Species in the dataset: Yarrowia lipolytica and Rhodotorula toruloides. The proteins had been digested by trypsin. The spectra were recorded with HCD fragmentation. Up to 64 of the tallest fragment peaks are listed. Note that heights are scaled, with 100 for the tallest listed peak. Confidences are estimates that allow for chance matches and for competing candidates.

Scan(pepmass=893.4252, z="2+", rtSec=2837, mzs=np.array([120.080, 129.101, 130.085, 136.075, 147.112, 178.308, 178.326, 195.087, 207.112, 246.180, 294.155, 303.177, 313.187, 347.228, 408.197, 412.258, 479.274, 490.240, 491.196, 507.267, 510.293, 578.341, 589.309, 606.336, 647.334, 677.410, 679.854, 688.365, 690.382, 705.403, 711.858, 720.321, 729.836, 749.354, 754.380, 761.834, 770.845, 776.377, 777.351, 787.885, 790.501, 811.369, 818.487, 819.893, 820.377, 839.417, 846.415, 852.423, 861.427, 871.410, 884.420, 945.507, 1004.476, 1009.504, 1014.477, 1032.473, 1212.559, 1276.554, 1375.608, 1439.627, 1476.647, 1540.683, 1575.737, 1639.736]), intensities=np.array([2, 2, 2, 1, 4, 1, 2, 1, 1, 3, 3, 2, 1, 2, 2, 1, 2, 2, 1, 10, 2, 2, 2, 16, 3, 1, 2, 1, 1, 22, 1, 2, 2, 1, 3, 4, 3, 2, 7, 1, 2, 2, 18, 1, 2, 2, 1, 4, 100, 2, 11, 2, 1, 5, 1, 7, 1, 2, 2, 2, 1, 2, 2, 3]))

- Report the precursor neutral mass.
  In daltons, 1784.836, from (m/z − 1.00728) × 2.

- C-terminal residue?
  Lysine, K.

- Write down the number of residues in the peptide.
  15 residues long.

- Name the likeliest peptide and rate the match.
  FSEEQRPGTPM(+15.99)YTVK 0.95

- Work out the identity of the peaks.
  120.080 → imm(F)
129.101 → y1-H2O
130.085 → y1-NH3
136.075 → imm(Y)
147.112 → y1
207.112 → a2
246.180 → y2
347.228 → y3
510.293 → y4
647.334 → y11^2
679.854 → y12-CH4SO^2
690.382 → y6-CH4SO
711.858 → y12^2
720.321 → b12^2
749.354 → a6
754.380 → y6
761.834 → b13-H2O^2
770.845 → b13^2
776.377 → y13^2
777.351 → b6
811.369 → b14-H2O^2
819.893 → y14^2
820.377 → b14^2
861.427 → precursor-CH4SO^2
884.420 → precursor-H2O^2
945.507 → y9-CH4SO
1004.476 → a9
1009.504 → y9
1014.477 → b9-H2O
1032.473 → b9
1212.559 → b11-CH4SO
1276.554 → b11
1439.627 → b12
1540.683 → b13
1575.737 → b14-CH4SO
1639.736 → b14